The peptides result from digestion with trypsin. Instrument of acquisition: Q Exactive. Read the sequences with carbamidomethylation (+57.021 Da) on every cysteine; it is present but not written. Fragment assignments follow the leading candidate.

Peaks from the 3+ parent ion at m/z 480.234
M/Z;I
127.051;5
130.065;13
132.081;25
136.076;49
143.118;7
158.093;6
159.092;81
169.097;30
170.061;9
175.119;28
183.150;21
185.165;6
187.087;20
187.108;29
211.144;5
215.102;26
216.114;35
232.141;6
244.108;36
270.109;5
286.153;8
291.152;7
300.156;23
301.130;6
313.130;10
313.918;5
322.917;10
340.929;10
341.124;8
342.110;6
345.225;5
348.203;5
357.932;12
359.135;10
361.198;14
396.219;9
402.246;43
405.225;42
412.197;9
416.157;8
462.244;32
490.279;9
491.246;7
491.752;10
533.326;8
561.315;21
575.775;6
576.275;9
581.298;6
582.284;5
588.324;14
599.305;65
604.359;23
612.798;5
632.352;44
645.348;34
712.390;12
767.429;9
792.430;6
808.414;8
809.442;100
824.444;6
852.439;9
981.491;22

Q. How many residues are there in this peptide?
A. The peptide is 12 residues long.

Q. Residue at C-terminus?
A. Residue: arginine (R).

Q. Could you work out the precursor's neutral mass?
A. 1437.680 Da, from (m/z − 1.00728) × 3.

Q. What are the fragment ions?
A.
175.119	y1
361.198	y2
462.244	y3
599.305	y4
300.156	y4++
712.390	y5
809.442	y6
405.225	y6++
981.491	y8
491.246	y8++
612.798	y10++
215.102	b2
158.093	y1-NH3
581.298	y4-H2O
582.284	y4-NH3
291.152	y4-H2O++
396.219	y6-H2O++
575.775	y9-NH3++
187.108	a2
183.150	PI-CO internal
211.144	PI internal
216.114	GW-CO internal
244.108	GW internal
270.109	GDP internal
301.130	GWG internal
348.203	PIH internal
359.135	DGW internal
416.157	DGWG internal
159.092	immonium W
576.275	y9-NH3++ isotope

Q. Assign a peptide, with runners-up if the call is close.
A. VDGWGDPIHTWR - 99%

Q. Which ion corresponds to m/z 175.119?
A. You are looking at y1 at m/z 175.119, which corresponds to the last residue (R), charge 1+.